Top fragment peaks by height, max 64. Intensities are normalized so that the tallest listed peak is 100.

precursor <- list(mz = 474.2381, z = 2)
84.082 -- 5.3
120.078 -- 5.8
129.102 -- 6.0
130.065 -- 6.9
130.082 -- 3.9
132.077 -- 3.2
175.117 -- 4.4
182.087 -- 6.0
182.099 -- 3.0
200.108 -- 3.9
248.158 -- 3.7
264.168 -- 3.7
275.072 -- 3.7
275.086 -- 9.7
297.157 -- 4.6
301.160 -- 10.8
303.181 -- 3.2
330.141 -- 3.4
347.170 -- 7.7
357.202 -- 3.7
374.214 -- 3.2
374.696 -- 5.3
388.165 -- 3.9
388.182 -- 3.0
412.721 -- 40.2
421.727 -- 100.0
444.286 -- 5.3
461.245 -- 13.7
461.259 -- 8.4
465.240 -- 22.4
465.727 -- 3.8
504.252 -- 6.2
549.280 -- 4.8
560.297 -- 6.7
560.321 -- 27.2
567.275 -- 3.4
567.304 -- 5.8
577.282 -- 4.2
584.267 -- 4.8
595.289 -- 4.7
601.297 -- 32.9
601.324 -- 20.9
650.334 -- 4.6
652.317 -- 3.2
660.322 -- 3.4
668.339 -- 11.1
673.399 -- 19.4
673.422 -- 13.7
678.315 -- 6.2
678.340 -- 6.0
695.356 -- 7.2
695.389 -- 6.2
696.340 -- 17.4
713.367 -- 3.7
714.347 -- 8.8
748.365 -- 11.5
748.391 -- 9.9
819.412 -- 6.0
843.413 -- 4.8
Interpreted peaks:
y1 +R: 175.117
y2 +Q: 303.181
y3 +A: 374.214
y4 +S: 461.245
y5 +V: 560.321
y6 +L: 673.399
b2 +NC(cam): 275.086
b3 +L: 388.165
prec-18^2+: 465.240
prec-17^2+: 465.727
Hits:
  NC(cam)LVSAQR: good, 95%
Modified residues: carbamidomethylation on C2
Chemical formula: C37H66N14O13S
Share of listed intensity explained: 19%
Order taken from the database: N1-C2

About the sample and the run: Organism(s): Homo sapiens. Digest: trypsin. The instrument in this experiment was TripleTOF 5600.